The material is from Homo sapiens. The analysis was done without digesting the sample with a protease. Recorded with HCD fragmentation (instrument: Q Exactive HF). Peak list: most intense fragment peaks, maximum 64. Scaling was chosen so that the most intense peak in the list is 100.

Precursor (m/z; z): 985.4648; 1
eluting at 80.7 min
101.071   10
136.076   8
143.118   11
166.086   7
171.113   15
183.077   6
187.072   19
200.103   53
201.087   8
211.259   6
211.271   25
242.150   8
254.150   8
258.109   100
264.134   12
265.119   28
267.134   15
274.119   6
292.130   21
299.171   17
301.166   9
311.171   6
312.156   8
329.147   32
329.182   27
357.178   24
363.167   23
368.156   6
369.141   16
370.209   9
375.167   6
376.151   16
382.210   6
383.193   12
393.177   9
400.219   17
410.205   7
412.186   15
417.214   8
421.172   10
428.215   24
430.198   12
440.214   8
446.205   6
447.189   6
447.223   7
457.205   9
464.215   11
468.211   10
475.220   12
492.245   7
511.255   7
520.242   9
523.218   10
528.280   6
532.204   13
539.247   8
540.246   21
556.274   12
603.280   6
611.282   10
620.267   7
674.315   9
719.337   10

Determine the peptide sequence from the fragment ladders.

Precursor: m/z 985.4648; charge: 1+; neutral mass: 984.458 Da.

Beginning at water plus a proton (19.018), read the y ions from the C-terminus:
y1 166.086: +147.068 = F
y2 267.134: +101.048 = T
y3 430.198: +163.064 = Y
Final y -> MH+: 555.27 = a gap (residues unknown)

Here is the b series, read from the N-terminus and starting from a proton (1.007):
b? 187.072: +186.065 = a mass that would fit W, or A + D, or E + G
b? 258.109: +71.037 = A
b? 357.178: +99.069 = V
b? 428.215: +71.037 = A
b? 556.274: +128.059 = Q
b? 719.337: +163.063 = Y
End of the b ladder to MH+ - H2O: 248.12 = a mass that would fit F + T

Partial sequence: <186.065>AVAQYTF.

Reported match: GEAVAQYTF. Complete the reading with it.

GE weighs 186.064, for the gap of 186.065.
The peptide's calculated mass is 984.455 Da.

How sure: secure
Explained peaks: 101.07 [immonium Q] | 136.08 [immonium Y] | 166.09 [y1+] | 187.07 [b2+] | 242.15 [int(AVA)] | 258.11 [b3+] | 267.13 [y2+] | 299.17 [int(VAQ)] | 329.18 [a4+] | 357.18 [b4+] | 363.17 [int(AQY)] | 370.21 [int(AVAQ)] | 375.17 [int(QYT-H2O)] | 393.18 [int(QYT)] | 400.22 [a5+] | 410.21 [b5-H2O+] | 412.19 [y3-H2O+] | 428.22 [b5+] | 430.20 [y3+] | 464.22 [int(AQYT)] | 528.28 [a6+] | 539.25 [b6-NH3+] | 540.25 [y4-H2O+] | 556.27 [b6+] | 611.28 [y5-H2O+] | 719.34 [b7+]